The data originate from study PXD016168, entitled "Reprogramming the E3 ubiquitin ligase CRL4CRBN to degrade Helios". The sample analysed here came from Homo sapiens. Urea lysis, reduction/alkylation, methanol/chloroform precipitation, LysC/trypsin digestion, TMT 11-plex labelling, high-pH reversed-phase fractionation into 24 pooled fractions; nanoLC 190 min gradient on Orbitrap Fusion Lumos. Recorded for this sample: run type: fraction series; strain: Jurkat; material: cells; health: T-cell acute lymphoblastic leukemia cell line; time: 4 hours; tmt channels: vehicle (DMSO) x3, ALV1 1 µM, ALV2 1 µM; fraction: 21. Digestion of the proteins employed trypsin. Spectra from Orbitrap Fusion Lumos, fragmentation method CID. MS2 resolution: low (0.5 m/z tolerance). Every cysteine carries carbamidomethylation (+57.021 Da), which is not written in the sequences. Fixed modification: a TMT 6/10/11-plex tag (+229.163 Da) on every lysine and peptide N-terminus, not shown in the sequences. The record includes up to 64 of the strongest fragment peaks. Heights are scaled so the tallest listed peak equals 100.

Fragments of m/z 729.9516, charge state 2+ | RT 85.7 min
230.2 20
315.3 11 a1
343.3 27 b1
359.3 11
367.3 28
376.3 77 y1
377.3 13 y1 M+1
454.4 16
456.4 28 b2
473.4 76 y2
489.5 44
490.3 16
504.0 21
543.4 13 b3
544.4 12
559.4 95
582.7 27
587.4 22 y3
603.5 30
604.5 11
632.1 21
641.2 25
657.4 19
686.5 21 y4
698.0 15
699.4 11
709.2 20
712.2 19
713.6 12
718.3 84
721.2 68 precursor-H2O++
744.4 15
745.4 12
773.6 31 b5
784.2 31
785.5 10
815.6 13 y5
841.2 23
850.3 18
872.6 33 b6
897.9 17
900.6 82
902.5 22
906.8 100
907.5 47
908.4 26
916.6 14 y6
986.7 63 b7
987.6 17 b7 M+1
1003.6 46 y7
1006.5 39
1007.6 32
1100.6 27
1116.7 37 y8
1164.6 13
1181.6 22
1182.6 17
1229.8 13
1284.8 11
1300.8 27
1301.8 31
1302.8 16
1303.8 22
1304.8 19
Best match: LISTEVNPK
Probability correct: 0.99
Chemical formula: C60[13C]8H117N13[15N]2O19
Calculated monoisotopic mass: 1457.8859 Da
Precursor mass error: +1.9 ppm
Cleavages seen: 8 of 8
From protein: Protein cramped-like (CRAMP1, Q96RY5)
Protein positions: 736-744
Taxon: Homo sapiens
Stretches of unproven order: none